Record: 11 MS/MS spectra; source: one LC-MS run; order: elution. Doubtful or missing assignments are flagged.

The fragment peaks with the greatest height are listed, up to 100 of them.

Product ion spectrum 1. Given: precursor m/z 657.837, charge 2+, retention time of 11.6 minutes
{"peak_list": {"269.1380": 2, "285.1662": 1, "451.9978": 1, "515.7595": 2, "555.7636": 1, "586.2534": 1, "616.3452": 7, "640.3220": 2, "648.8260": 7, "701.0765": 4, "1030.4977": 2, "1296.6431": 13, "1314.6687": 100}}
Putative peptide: QRPYVHASNSR
ID confidence: about even
Fragment assignments:
1030.50 y9+
515.76 y9++
285.17 b2+
648.83 parent-H2O++
1314.67 parent+

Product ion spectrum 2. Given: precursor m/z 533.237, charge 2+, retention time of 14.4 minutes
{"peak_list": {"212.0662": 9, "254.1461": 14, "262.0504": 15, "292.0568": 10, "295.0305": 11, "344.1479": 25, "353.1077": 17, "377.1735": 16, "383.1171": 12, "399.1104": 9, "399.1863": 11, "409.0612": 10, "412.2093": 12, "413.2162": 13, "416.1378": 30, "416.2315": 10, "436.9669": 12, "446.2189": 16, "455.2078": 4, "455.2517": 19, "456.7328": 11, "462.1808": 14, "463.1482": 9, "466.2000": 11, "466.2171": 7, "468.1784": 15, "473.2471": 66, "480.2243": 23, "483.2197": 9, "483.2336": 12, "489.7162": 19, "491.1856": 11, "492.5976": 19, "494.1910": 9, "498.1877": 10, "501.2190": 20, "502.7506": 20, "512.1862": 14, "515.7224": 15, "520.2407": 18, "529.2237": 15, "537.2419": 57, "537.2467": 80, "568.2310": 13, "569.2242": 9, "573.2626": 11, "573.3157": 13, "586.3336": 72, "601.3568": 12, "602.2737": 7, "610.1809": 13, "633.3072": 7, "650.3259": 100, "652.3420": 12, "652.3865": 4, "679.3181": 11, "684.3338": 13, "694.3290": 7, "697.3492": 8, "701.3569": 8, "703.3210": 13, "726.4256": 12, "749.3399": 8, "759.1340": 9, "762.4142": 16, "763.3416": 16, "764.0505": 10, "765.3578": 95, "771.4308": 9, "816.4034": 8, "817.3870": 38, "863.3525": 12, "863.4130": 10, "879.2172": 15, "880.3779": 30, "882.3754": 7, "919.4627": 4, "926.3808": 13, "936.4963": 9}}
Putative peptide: ANDDLGGTM[+15.9949]R
ID confidence: almost certain
Fragment assignments:
480.22 y4+
537.25 y5+
650.33 y6+
765.36 y7+
880.38 y8+
416.14 b4+
529.22 b5+
473.25 y5-CH4SO+
633.31 y6-NH3+
701.36 y7-CH4SO+
863.35 y8-NH3+
399.11 b4-NH3+
568.23 b6-H2O+
569.22 b6-NH3+

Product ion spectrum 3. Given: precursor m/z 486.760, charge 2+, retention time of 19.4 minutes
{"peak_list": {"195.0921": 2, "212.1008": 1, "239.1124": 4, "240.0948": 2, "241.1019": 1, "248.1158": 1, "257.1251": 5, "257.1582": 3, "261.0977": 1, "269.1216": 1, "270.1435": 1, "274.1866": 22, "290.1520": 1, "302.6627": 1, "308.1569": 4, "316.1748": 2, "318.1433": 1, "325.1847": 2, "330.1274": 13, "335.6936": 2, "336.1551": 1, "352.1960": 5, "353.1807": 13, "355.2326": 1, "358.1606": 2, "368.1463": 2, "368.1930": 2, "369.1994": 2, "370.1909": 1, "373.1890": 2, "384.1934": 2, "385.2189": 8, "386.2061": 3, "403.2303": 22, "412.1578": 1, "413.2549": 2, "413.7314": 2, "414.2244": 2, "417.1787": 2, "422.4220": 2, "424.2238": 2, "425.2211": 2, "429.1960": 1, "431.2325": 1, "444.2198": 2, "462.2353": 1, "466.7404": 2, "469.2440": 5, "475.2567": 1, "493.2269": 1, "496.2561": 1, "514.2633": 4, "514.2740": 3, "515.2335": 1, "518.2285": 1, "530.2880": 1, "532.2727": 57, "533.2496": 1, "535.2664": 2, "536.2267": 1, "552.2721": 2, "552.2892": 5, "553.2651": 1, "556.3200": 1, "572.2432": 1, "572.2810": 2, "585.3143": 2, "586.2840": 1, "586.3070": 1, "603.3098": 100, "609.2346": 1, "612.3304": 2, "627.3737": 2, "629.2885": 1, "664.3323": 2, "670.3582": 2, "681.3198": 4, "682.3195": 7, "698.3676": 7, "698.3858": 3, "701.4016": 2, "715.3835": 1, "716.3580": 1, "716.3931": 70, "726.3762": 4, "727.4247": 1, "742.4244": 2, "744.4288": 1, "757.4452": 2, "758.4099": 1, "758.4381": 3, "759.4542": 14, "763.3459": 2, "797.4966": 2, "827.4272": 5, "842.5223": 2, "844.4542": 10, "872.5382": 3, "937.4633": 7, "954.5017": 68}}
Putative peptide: QQLAEEVR
ID confidence: almost certain
Fragment assignments:
274.19 y2+
403.23 y3+
532.27 y4+
603.31 y5+
716.39 y6+
844.45 y7+
257.13 b2+
257.16 y2-NH3+
385.22 y3-H2O+
386.21 y3-NH3+
514.26 y4-H2O+
586.28 y5-NH3+
698.39 y6-H2O+
827.43 y7-NH3+
239.11 b2-H2O+
240.09 b2-NH3+
352.20 b3-H2O+
353.18 b3-NH3+
424.22 b4-NH3+
552.27 b5-H2O+
553.27 b5-NH3+
681.32 b6-H2O+
330.13 int. AEE
358.16 int. EEV
429.20 int. AEEV

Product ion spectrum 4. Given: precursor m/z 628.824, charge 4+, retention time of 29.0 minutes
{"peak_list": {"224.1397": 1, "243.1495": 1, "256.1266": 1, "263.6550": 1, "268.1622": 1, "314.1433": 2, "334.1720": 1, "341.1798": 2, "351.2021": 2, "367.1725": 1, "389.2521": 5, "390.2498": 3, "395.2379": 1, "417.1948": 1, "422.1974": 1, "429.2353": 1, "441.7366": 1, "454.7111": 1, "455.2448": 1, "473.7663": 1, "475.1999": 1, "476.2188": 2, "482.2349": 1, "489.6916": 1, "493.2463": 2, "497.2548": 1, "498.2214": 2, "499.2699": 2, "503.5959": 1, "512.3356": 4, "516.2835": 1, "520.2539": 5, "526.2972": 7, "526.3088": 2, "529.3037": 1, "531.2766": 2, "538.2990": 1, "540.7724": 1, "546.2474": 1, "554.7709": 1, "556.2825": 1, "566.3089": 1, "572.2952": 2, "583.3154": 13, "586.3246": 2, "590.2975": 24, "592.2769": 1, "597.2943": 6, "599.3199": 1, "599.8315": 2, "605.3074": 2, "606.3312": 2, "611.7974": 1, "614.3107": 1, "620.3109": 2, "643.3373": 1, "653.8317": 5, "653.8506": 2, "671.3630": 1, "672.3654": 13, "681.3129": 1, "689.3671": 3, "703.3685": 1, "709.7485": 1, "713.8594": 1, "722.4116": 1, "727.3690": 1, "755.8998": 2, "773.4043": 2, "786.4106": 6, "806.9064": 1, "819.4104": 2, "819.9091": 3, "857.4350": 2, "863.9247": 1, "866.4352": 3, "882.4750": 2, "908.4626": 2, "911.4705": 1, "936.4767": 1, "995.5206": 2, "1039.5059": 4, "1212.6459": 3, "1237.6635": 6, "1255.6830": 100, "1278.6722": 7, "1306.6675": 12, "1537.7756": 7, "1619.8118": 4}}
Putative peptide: VVSHAAHAHEPGLFTTAPVPAM[+15.9949]QK
ID confidence: highly likely
Fragment assignments:
493.25 y4+
590.30 y5+
689.37 y6+
786.41 y7+
429.24 y8++
773.40 b8+
1039.51 b10+
520.25 b10++
597.29 b12++
1306.67 b13+
653.83 b13++
727.37 b14++
863.92 b17++
476.22 y4-NH3+
526.30 y5-CH4SO+
268.16 b3-H2O+
819.41 b16-H2O++
1278.67 a13+
367.17 int. SHAA
516.28 int. PGLFT
819.91 b16-H2O++ isotope
Probable second peptide in the scan: RPTLDPADLTR, charge 2, m/z 627.84; its peaks: y3+ 389.25, b5+ 583.32, y6+ 672.37, b8+ 866.44

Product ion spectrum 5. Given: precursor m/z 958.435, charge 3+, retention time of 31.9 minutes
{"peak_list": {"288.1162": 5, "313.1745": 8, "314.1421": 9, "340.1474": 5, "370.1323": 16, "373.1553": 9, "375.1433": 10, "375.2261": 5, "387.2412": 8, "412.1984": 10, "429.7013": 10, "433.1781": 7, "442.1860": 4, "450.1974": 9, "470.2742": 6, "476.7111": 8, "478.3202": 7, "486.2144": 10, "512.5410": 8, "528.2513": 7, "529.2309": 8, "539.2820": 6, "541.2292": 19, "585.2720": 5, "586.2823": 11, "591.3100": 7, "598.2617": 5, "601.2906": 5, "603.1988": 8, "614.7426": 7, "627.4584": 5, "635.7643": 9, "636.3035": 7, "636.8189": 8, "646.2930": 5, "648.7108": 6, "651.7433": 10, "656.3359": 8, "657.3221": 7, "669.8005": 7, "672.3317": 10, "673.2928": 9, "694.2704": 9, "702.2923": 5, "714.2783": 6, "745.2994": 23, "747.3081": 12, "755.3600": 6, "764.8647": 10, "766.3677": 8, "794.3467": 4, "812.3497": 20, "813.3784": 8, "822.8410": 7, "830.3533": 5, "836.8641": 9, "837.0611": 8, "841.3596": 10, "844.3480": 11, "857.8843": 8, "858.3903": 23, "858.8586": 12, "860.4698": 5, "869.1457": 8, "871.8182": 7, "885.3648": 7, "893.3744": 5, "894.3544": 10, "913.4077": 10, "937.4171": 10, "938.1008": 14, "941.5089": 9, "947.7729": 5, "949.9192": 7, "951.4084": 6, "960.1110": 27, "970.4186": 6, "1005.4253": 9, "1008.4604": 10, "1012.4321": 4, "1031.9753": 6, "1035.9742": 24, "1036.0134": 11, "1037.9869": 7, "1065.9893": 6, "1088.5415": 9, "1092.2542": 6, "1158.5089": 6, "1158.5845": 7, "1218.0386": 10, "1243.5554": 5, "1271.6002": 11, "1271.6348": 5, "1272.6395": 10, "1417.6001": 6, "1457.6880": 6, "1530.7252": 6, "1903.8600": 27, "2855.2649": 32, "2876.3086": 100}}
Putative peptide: SSGAHTGDVSAEM[+15.9949]VADAGGSLVIC[+57.0215]GHSER
ID confidence: almost certain
Fragment assignments:
528.25 y4+
585.27 y5+
745.30 y6+
373.16 y6++
858.39 y7+
429.70 y7++
1271.60 y12+
636.30 y12++
1457.69 y14+
764.86 y15++
1903.86 y18+
541.23 b6+
598.26 b7+
812.35 b9+
450.20 b10++
970.42 b11+
673.29 b14++
830.35 b18++
858.86 b19++
1008.46 b22++
841.36 y7-NH3+
1158.51 y23-NH3++
794.35 b9-H2O+
476.71 b11-H2O++
614.74 b13-H2O++
893.37 b20-H2O++
949.92 b21-H2O++
288.12 int. SAE

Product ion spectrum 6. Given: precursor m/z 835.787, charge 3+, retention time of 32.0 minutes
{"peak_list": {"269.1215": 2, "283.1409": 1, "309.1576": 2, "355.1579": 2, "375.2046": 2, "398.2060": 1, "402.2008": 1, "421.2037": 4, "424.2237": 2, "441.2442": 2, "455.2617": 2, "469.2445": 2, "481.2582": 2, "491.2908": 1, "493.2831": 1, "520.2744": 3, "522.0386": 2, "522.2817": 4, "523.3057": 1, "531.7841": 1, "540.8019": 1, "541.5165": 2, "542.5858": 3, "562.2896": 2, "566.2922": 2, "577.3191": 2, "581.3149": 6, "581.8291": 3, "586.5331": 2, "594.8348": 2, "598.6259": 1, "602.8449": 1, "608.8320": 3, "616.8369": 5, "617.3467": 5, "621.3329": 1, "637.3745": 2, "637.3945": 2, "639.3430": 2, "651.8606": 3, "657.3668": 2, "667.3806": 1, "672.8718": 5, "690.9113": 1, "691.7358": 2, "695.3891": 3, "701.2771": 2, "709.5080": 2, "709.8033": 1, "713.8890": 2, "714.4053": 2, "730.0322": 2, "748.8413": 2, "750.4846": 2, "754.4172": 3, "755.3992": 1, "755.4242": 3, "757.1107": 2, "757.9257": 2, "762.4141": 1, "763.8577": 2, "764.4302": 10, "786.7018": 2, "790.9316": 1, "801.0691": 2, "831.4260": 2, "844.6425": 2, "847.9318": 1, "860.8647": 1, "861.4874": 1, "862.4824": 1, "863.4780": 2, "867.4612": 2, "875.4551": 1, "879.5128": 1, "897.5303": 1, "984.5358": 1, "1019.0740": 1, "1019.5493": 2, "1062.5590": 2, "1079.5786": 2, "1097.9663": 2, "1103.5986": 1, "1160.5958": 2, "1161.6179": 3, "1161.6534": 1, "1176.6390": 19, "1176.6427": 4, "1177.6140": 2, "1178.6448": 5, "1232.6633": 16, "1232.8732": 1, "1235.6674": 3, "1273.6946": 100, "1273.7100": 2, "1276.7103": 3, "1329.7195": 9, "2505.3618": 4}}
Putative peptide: ATQPAPPKAEAVAPPPEVPANPSIR
ID confidence: almost certain
Fragment assignments:
657.37 y6+
754.42 y7+
1079.58 y10+
1176.64 y11+
1273.69 y12+
672.87 y13++
757.93 y15++
1019.07 y20++
398.21 b4+
469.24 b5+
566.29 b6+
862.48 b9+
1062.56 b11+
531.78 b11++
1161.62 b12+
581.31 b12++
1232.66 b13+
616.84 b13++
1329.72 b14+
713.89 b15++
762.41 b16++
455.26 y4-NH3+
283.14 b3-H2O+
867.46 b18-H2O++
441.24 a5+
2505.36 parent+
520.27 int. PPPEV

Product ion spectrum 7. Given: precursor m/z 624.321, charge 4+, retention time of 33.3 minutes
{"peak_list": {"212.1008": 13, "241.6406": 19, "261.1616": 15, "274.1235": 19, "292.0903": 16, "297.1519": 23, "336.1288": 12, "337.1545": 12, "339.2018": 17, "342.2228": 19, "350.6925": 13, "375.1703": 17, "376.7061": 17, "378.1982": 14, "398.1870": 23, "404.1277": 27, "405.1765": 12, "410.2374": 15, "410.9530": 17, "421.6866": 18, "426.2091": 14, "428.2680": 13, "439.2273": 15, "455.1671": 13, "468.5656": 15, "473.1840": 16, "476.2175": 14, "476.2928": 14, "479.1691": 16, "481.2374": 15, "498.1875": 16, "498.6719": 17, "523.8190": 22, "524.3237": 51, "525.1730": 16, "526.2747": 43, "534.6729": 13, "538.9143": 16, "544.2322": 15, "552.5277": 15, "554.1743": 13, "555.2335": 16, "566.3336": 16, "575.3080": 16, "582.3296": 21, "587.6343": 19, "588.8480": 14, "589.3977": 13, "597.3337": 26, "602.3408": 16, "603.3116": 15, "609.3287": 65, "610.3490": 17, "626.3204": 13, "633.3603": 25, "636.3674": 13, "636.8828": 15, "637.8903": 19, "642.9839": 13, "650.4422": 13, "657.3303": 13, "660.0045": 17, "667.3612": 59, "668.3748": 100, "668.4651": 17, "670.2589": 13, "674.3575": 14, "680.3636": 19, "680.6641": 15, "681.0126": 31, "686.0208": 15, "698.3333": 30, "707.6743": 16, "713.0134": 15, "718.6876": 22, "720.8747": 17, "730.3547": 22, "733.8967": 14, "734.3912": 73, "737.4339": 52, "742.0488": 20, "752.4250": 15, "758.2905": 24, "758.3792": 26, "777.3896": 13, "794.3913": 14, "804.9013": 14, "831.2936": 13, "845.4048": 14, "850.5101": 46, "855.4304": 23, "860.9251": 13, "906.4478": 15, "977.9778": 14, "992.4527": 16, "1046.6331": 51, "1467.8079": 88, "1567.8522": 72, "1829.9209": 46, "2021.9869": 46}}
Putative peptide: GIVANPNC[+57.0215]TTMAAM[+15.9949]PVLKPLHDK
ID confidence: highly likely
Fragment assignments:
609.33 y5+
737.43 y6+
850.51 y7+
1046.63 y9+
523.82 y9++
597.33 y10++
668.37 y12++
733.90 y13++
1567.85 y14+
680.66 y18+++
718.69 y19+++
906.45 y16-NH3++
2021.99 y18-H2O+
274.12 int. MAA
375.17 int. TMAA
405.18 int. TTMA

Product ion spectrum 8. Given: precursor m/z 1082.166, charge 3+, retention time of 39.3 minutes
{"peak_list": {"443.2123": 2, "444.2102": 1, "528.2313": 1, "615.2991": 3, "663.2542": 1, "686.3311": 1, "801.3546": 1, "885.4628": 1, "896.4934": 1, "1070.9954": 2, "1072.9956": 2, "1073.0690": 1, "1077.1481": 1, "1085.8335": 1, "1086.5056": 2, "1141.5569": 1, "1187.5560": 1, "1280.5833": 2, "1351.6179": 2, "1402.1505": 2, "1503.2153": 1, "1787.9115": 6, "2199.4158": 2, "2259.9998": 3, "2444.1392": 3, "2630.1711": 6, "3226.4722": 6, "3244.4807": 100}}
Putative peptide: LEAETAADAIDNHPGLEGATYSILEEDEDR
ID confidence: highly likely
Fragment assignments:
663.25 y5+
1073.00 y19++
2260.00 y20+
2444.14 y22+
2630.17 y24+
443.21 b4+
615.30 b6+
686.33 b7+
801.35 b8+
1351.62 b13+
3244.48 parent+

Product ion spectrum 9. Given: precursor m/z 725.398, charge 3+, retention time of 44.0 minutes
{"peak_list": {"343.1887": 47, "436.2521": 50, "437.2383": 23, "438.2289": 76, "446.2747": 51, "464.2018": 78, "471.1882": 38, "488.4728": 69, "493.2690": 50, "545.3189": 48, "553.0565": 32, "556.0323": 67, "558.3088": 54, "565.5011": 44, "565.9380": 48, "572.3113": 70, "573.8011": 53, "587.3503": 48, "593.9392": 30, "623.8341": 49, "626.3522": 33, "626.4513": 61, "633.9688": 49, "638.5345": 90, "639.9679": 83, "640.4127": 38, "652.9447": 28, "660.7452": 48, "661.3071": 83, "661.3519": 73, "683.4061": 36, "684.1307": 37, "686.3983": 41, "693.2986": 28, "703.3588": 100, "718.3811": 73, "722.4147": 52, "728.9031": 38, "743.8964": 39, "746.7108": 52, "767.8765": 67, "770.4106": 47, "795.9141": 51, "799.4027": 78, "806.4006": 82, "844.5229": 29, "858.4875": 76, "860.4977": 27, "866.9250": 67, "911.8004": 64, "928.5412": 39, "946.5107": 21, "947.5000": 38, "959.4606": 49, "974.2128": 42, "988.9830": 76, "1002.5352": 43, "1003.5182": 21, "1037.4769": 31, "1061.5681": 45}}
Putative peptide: KSDQLFSPVLLDIGGSAGTIR
ID confidence: highly likely
Fragment assignments:
446.27 y4+
661.35 y7+
718.38 y8+
946.51 y10+
858.49 y17++
572.31 b5+
806.40 b7+
1002.54 b9+
558.31 b10++
728.90 b13++

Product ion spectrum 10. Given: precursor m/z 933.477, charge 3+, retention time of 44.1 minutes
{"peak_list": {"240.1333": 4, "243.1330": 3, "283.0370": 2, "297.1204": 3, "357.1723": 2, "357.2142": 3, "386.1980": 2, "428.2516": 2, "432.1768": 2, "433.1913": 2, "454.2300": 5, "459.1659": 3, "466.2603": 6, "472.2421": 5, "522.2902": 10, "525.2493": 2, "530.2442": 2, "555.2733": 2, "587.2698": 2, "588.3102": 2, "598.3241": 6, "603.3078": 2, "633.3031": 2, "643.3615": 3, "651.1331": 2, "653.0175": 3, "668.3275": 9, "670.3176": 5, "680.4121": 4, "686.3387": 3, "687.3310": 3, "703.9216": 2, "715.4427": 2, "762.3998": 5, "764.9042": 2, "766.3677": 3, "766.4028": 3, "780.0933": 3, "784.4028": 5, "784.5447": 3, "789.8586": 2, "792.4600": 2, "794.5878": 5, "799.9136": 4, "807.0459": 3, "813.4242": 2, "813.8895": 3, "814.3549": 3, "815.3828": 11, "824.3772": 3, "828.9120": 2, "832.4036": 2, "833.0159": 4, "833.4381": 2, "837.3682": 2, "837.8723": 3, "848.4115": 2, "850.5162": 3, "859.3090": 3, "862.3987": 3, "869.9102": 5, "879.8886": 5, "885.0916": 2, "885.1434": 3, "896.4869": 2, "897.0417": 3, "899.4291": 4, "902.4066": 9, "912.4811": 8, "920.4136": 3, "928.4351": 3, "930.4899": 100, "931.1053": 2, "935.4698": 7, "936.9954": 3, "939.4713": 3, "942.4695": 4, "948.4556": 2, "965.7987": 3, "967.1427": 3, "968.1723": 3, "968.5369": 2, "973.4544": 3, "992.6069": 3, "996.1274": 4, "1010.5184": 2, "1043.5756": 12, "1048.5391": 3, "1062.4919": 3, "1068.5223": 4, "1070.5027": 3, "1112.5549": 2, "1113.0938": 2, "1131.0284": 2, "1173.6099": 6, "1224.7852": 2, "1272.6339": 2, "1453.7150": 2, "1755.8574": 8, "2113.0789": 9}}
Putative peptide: GVTVDDVESALNAQNLELPAGSLESAAK
ID confidence: highly likely
Fragment assignments:
762.40 y8+
833.44 y9+
930.49 y10+
1043.58 y11+
522.29 y11++
643.36 y13++
799.91 y16++
2113.08 y21+
357.21 b4+
472.24 b5+
587.27 b6+
686.34 b7+
815.38 b8+
902.41 b9+
973.45 b10+
1755.86 b17+
912.48 y10-H2O+
1048.54 y21-NH3++
240.13 b3-H2O+
454.23 b5-H2O+
668.33 b7-H2O+
1068.52 b11-H2O+
243.13 int. LE

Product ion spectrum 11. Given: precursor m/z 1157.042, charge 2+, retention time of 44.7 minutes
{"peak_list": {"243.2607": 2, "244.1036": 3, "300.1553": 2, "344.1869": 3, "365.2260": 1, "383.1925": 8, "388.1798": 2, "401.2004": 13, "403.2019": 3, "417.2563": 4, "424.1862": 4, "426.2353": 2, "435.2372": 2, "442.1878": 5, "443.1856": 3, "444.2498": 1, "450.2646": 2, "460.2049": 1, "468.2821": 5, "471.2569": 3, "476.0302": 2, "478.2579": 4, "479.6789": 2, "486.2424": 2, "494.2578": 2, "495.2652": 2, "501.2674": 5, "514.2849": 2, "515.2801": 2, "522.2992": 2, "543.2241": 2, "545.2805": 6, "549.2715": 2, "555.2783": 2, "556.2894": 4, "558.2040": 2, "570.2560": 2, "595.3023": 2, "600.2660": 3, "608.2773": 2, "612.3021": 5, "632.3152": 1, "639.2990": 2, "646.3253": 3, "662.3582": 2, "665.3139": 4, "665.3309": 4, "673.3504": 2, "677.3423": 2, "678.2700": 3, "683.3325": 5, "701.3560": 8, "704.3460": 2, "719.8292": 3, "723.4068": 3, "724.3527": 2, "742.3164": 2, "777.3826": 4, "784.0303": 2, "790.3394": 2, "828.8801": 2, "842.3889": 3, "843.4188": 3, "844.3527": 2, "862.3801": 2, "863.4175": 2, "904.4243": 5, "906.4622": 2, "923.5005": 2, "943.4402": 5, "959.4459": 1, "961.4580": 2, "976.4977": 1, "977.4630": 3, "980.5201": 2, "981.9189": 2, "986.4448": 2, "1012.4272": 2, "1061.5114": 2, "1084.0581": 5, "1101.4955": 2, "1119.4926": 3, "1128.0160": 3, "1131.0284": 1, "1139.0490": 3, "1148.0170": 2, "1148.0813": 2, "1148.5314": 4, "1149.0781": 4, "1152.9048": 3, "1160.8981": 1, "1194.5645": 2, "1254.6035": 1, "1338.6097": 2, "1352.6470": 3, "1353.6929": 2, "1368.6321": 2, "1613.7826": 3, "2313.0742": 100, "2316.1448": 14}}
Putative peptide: EGITIC[+57.0215]DATSAAFAQDLDWTK
ID confidence: highly likely
Fragment assignments:
549.27 y4+
662.36 y5+
777.38 y6+
1194.56 y10+
1352.65 y12+
300.16 b3+
401.20 b4+
514.28 b5+
1119.49 b11+
959.45 y8-NH3+
383.19 b4-H2O+
1101.50 b11-H2O+
1148.02 parent-H2O++
1148.53 parent-NH3++
2313.07 parent+
Probable second peptide in the scan: ETASALGAPYVATEMVASAEFAK, charge 2, m/z 1157.57; its peaks: b5+ 460.20, y4+ 494.26, b10+ 961.46, y12+ 1254.60, y15+ 1613.78

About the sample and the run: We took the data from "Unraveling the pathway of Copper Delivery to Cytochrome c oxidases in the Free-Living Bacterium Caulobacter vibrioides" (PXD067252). The sample originates from Caulobacter vibrioides NA1000. Experimental condition: strain: NA1000; material: whole cells. The proteins had been digested by trypsin. Acquisition instrument: timsTOF Pro.